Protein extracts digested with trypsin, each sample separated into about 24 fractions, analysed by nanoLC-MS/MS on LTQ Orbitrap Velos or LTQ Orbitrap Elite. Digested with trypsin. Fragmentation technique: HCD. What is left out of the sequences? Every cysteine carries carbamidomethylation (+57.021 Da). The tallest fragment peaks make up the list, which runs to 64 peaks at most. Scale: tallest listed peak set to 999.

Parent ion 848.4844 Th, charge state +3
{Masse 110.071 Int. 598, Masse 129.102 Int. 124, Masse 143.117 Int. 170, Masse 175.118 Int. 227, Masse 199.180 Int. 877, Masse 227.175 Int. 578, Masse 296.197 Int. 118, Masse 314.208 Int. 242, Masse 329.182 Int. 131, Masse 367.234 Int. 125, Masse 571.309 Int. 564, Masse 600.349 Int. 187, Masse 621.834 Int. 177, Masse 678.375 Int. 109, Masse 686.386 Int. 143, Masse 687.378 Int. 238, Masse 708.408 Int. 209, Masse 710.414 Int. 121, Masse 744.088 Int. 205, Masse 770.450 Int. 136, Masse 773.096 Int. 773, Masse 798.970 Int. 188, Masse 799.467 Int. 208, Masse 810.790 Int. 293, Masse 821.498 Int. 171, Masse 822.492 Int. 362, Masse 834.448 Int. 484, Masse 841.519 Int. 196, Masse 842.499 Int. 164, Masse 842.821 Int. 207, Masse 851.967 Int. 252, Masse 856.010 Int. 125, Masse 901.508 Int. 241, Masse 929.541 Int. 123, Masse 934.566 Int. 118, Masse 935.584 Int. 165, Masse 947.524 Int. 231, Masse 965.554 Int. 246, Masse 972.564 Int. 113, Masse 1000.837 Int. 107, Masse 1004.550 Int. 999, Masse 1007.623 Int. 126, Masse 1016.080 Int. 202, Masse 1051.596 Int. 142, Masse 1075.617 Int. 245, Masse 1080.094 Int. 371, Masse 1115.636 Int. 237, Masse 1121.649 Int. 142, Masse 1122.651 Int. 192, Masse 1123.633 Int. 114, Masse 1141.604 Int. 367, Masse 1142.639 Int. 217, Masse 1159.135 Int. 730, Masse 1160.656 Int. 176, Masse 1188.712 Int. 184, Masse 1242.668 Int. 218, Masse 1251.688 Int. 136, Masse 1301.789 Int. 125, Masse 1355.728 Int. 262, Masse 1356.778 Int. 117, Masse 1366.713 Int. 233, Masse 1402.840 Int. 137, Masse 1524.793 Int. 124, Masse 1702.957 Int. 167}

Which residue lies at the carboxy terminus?
R, that is, arginine.

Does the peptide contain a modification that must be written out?
Negative.

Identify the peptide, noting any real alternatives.
LLSAGATKVYAILTHGIFSGPAISR
Estimated confidence: almost certain

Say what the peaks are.
175.118 = y1, 600.349 = y6, 687.378 = y7, 834.448 = y8, 947.524 = y9, 1004.550 = y10, 1141.604 = y11, 571.309 = y11^2+, 1242.668 = y12, 621.834 = y12^2+, 1355.728 = y13, 678.375 = y13^2+, 1702.957 = y16, 851.967 = y16^2+, 901.508 = y17^2+, 965.554 = y18^2+, 1016.080 = y19^2+, 1051.596 = y20^2+, 1080.094 = y21^2+, 1115.636 = y22^2+, 744.088 = y22^3+, 1159.135 = y23^2+, 773.096 = y23^3+, 810.790 = y24^3+, 227.175 = b2, 314.208 = b3, 841.519 = b9, 1075.617 = b11, 1188.712 = b12, 1301.789 = b13, 1402.840 = b14, 770.450 = b15^2+, 798.970 = b16^2+, 972.564 = b19^2+, 296.197 = b3-H2O, 367.234 = b4-H2O, 199.180 = a2, 842.821 = prec-NH3^3+, 329.182 = int(LSAG), 110.071 = H immonium, 799.467 = b16^2+ M+1